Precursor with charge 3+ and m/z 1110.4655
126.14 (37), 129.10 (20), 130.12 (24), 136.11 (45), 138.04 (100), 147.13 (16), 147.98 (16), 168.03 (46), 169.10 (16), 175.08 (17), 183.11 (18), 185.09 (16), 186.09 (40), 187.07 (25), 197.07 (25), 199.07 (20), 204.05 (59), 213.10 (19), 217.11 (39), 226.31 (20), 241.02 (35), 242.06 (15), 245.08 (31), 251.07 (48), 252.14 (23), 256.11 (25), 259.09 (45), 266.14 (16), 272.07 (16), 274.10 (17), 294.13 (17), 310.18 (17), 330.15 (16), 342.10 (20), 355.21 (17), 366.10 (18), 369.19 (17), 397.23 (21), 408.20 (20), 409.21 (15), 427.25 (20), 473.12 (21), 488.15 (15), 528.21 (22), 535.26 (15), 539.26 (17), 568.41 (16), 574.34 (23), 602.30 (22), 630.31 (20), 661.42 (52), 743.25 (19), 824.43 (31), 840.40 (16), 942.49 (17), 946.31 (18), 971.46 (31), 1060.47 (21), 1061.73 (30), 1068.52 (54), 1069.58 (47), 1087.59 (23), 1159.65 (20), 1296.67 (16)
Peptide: unknown

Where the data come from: Derived from Mus musculus. Instrument for these spectra: Orbitrap Fusion Lumos. Fragment tolerance: 0.5 m/z.